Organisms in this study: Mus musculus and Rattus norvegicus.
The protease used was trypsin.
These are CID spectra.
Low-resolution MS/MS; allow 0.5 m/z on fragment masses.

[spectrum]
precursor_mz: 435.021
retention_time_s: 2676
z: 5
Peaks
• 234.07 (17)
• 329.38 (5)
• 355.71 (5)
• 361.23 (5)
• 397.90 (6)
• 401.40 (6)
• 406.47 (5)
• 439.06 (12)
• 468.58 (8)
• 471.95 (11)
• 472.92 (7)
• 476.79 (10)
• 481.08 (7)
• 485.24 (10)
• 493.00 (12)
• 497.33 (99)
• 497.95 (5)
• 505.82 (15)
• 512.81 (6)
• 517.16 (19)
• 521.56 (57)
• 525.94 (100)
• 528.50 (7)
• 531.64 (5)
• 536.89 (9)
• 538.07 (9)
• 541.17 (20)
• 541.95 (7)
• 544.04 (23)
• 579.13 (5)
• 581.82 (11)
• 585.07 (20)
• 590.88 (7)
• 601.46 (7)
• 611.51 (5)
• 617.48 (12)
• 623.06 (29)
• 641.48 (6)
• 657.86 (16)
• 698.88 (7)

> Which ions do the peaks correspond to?
234.07: y2+
536.89: y9++
601.46: y10++
505.82: y13+++
544.04: y14+++
581.82: y15+++
476.79: b9-H2O++
439.06: y11+++ or b12+++
657.86: y11++ or b12++

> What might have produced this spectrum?
ANDKLDTVLEKSEEHIDSK, 99%

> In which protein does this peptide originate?
Microtubule-associated protein 2 (Map2, P20357, Mus musculus), residues 958 to 976.

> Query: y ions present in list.
y2, y9, y10, y13, y14 and y15.